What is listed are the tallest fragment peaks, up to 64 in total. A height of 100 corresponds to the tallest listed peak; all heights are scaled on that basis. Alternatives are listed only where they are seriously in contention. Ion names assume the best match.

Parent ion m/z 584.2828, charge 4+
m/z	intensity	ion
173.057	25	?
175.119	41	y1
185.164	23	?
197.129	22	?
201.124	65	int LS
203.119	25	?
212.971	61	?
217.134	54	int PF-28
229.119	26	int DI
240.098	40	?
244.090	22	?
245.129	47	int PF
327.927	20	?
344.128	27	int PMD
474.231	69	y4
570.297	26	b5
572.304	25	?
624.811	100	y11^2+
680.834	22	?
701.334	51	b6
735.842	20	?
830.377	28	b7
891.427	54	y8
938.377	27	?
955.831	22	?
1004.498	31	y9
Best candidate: IPMDIMEQQPFLSDSKPSDR
Confidence: good, 90%
Modifications: none
Calculated mass: 2333.1032 Da
Share of listed intensity explained: 64%
Protein match: Electrogenic sodium bicarbonate cotransporter 1 (SLC4A4, Q9GL77)
Species: Bos taurus
Observed mass: 2333.102 Da
Order not fixed by the main ion series: I1-I5, P10-F11, S13-K16, P17-D19

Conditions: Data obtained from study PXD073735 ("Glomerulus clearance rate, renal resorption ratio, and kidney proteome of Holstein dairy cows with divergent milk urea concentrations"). The sample was prepared from Bos taurus. Recorded for this sample: strain: German Holstein; material: kidney cortex and medulla; medium: total mixed ration, 15% crude protein. The digestion used trypsin. Instrument = Q Exactive HF.